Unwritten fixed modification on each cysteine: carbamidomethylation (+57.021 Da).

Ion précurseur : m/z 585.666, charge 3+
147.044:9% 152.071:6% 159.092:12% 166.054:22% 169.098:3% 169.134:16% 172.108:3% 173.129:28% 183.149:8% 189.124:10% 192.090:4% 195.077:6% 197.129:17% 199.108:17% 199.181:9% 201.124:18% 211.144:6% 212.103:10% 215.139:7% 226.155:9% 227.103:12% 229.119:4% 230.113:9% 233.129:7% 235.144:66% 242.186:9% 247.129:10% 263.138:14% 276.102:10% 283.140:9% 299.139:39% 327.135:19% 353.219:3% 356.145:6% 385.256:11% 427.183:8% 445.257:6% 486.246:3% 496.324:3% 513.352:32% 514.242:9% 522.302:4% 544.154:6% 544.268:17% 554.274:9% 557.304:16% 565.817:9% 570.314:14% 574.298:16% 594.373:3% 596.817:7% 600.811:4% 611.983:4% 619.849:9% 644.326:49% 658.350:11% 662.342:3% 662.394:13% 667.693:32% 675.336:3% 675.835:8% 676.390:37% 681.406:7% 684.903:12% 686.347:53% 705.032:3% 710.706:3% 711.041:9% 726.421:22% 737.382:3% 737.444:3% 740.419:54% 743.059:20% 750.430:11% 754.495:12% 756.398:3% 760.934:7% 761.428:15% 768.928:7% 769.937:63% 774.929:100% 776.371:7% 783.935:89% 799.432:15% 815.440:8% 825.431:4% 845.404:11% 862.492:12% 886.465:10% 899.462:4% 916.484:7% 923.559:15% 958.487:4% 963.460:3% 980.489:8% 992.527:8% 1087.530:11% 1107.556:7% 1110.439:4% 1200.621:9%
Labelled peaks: y2 +LG 189.124 | b5 557.304 | b6 +E 686.347 | b7 +I 799.432 | b8 +S 886.465 | b10^2+ +PR 570.314 | b11^2+ +V 619.849 | b12^2+ +L 676.390 | b13^2+ +Q 740.419 | b14^2+ +S 783.935 | b14-H2O^2+ 774.929 | a6 658.350 | internal PRVLQ 594.373 | internal PRVLQS 681.406
ID: RLGTEEISPRVLQSLG 0.99
Modified residues: none
Elemental formula: C75H131N23O25
Calculated monoisotopic mass: 1753.9686 Da
Intensity explained: 30%
Source protein: Unconventional myosin-Ic (Myo1c, Q9WTI7)
Position in protein: 900-915
Organism: Mus musculus
Measured neutral mass: 1753.976 Da
Order taken from the database: R1-E5, P9-R10, L15-G16

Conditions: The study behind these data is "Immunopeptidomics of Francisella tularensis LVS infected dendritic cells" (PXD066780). Measurement was carried out with no protease digestion. Which instrument? Q Exactive.